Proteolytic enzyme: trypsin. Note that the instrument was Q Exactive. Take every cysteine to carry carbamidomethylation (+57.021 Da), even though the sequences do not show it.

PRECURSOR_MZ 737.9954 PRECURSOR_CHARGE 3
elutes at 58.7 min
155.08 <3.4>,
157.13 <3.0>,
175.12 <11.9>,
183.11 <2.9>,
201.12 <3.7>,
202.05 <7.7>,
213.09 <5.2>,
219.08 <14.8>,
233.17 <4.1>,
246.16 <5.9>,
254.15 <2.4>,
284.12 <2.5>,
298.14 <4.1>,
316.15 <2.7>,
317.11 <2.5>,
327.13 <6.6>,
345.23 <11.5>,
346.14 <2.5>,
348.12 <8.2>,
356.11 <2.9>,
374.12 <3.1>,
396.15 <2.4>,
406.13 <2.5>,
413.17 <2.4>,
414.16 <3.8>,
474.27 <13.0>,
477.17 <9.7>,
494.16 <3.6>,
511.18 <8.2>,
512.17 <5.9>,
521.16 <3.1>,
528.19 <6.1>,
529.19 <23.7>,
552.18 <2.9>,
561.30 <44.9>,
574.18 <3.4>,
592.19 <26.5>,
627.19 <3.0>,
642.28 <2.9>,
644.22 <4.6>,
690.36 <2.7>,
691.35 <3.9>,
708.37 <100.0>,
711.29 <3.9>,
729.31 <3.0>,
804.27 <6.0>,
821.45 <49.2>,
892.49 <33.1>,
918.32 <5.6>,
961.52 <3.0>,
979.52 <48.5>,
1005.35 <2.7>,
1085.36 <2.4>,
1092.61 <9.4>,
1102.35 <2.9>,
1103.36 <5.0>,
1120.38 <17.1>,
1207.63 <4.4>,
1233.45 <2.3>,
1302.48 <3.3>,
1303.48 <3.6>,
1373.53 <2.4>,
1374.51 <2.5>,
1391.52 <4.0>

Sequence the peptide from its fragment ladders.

Precursor: m/z 737.9954; charge: 3+; neutral mass: 2210.964 Da.

Series: y; read from: C-terminus; start: water plus a proton (19.018):
y1 175.12: +156.10 = R
y2 246.16: +71.04 = A
y3 345.23: +99.07 = V
y4 474.27: +129.04 = E
y5 561.30: +87.03 = S
y6 708.37: +147.07 = F
y7 821.45: +113.08 = L/I
y8 892.49: +71.04 = A
y9 979.52: +87.03 = S
y10 1092.61: +113.09 = L/I
y11 1207.63: +115.02 = D
Remainder from the last y ion to MH+: 1004.34 = an unassigned stretch

For the b series, read from the N-terminus and start from a proton (1.007):
b2 219.08: +218.07 = a gap that fits A + M(+15.99), or M + S (order open)
b3 348.12: +129.04 = E
b4 477.17: +129.05 = E
b5 592.19: +115.02 = D
b7 804.27: +212.08 = a gap that fits D + P (order open)
b8 918.32: +114.05 = N
b9 1005.35: +87.03 = S
b10 1120.38: +115.03 = D
b11 1233.45: +113.07 = L/I

Together the steps give <gap 218.07>EED<gap 212.08>NSDLSALFSEVAR, with each open stretch written as its mass. L = Leu or Ile.

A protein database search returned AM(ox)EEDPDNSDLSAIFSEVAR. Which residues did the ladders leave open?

- AM(ox): calculated 218.073, observed 218.07
- PD: calculated 212.080, observed 212.08
Total: 2210.964 Da calculated, 2210.964 Da from the precursor.

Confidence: confident, 99%
Explained peaks: 155.08 (b2-CH4SO+), 175.12 (y1+), 183.11 (internal-LS-H2O), 201.12 (internal-LS), 213.09 (internal-DP), 219.08 (b2+), 246.16 (y2+), 284.12 (b3-CH4SO+), 298.14 (internal-SDL-H2O), 316.15 (internal-SDL), 317.11 (internal-DNS), 327.13 (internal-PDN), 345.23 (y3+), 348.12 (b3+), 356.11 (internal-EED-H2O), 374.12 (internal-EED), 406.13 (internal-M(ox)EE), 413.17 (b4-CH4SO+), 414.16 (internal-PDNS), 474.27 (y4+), 477.17 (b4+), 521.16 (internal-M(ox)EED), 528.19 (b5-CH4SO+), 529.19 (internal-PDNSD), 561.30 (y5+), 574.18 (b5-H2O+), 592.19 (b5+), 690.36 (y6-H2O+), 708.37 (y6+), 804.27 (b7+), 821.45 (y7+), 892.49 (y8+), 918.32 (b8+), 961.52 (y9-H2O+), 979.52 (y9+), 1005.35 (b9+), 1092.61 (y10+), 1120.38 (b10+), 1207.63 (y11+), 1233.45 (b11+), 1302.48 (b12-H2O+), 1303.48 (b12-H2O+ 13C), 1373.53 (b13-H2O+), 1374.51 (b13-NH3+)